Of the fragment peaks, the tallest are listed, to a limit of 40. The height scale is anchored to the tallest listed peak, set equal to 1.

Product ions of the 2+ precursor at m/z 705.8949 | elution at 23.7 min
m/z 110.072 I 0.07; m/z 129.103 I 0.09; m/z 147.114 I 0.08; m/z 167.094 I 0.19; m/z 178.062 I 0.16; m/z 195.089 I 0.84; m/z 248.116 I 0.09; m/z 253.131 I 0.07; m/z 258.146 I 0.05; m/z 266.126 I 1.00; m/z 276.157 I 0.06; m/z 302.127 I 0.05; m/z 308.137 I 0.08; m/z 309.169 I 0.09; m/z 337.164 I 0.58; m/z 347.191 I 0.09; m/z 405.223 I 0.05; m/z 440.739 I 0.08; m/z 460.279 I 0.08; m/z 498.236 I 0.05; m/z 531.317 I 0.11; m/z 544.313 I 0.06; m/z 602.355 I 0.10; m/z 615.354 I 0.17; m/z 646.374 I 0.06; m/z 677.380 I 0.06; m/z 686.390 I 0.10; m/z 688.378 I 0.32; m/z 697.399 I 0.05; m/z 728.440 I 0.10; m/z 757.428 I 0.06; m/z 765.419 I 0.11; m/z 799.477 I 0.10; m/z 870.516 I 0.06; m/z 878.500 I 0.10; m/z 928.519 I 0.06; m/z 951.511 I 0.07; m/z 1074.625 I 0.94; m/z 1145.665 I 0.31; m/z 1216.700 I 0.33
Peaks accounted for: immonium H = 110.072 | y1-H2O+ = 129.103 | y1+ = 147.114 | a2+ = 167.094 | b2+ = 195.089 | b3-H2O+ = 248.116 | y2-H2O+ = 258.146 | b3+ = 266.126 | y2+ = 276.157 | a4+ = 309.169 | b4+ = 337.164 | y3+ = 347.191 | b8++ = 405.223 | b9++ = 440.739 | y4+ = 460.279 | y5+ = 531.317 | internal PVLYA = 544.313 | y6+ = 602.355 | internal PVLYAA = 615.354 | b7+ = 646.374 | y13++ = 677.380 | y7+ = 765.419 | y8+ = 878.500 | b10+ = 951.511 | y10+ = 1074.625 | y11+ = 1145.665 | y12+ = 1216.700
Call: GHAAPVLYAALAEK
Certainty: 99%
Elemental formula: C65H103N17O18; Mass error: +6.1 ppm; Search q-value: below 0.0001; Organism: Acididesulfobacillus acetoxydans

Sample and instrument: The sample is from Acididesulfobacillus acetoxydans. Experimental condition: strain: DSM 29876; material: cells; medium: anoxic basal medium with glycerol and yeast extract; time: mid-exponential phase; treatment: nitrate as electron acceptor (20 mM nitrate). The proteins had been digested by trypsin. Which instrument and fragmentation? Orbitrap Exploris 480 and HCD.